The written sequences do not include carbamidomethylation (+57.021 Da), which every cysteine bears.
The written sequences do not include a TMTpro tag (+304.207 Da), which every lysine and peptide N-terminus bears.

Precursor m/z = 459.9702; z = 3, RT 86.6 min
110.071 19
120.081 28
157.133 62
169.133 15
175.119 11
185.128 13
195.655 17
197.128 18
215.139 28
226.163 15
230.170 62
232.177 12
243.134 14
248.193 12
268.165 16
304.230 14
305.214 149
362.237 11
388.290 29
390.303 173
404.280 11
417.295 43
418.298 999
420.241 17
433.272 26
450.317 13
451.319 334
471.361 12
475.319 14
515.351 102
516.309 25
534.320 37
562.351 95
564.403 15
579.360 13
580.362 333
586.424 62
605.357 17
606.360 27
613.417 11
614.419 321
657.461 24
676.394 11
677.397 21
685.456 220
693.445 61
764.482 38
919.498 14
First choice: LPVALEK
Estimated probability: 60%
Other possibilities: IPVAIEK (confidence 40%)
Precursor neutral mass: 1376.889 Da
Fragment assignments under the best match: {"451.32": "y1", "226.16": "y1^2", "580.36": "y2", "693.45": "y3", "764.48": "y4", "418.30": "b1", "515.35": "b2", "614.42": "b3", "685.46": "b4", "562.35": "y2-H2O", "390.30": "a1", "586.42": "a3", "657.46": "a4", "157.13": "int(AL-CO)", "169.13": "int(PV-CO)", "185.13": "int(AL)", "197.13": "int(PV)", "215.14": "int(LE-CO)", "243.13": "int(LE)", "268.17": "int(PVA)", "305.21": "intact tag"}

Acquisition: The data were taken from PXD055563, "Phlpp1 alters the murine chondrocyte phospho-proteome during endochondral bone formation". Derived from Mus musculus. Conditions of this sample: material: chondrocytes; extract: total protein (unenriched); fraction: 03. Digestion protease: trypsin. The measurements were made on Orbitrap Fusion Lumos.